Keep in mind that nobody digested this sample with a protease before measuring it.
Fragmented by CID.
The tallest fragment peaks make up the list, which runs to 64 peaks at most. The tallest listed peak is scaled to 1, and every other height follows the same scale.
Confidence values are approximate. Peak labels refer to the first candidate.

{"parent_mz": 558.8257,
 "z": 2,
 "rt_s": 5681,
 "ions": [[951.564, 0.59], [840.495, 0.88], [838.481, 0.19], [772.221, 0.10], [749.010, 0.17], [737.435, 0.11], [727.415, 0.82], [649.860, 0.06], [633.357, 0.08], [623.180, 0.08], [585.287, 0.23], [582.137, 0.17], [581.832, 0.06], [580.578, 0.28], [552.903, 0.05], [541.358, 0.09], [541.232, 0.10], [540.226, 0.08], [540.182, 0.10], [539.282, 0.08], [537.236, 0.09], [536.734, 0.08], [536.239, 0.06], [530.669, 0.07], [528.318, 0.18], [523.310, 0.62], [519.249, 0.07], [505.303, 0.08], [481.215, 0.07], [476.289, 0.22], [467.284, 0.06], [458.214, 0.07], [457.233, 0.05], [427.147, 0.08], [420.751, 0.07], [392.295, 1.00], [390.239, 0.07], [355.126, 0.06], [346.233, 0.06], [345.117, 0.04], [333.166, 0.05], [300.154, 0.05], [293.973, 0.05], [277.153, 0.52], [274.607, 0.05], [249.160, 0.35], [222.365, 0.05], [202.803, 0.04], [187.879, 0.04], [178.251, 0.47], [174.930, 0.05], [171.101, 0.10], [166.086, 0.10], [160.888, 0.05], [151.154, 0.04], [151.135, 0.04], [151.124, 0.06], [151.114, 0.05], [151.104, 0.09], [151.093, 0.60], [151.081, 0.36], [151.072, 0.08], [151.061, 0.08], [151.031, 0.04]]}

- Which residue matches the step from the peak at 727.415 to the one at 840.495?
  A residue mass of 113.084, that of leucine or isoleucine (L/I), matches the observed gap of 113.080.

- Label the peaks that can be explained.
    166.086 y1 +F
  727.415 y6
  840.495 y7 +L
  420.751 y7^2
  277.153 b2 +LY
  390.239 b3 +L
  737.435 b6 +PHL
  838.481 b7 +T
  951.564 b8 +L
  476.289 b8^2
  467.284 b8-H2O^2
  249.160 a2

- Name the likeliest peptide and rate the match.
  1) LYLPHLTLF (very strong, 99%)

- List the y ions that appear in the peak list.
  y1, y6 and y7.

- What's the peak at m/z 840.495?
  The peak at m/z 840.495 is assigned to y7, which represents the last 7 residues (LPHLTLF), charge 1+.

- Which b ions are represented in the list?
  b2, b3, b6, b7 and b8.

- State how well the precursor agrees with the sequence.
  Error in ppm: -1.0 (calculated m/z 558.8262).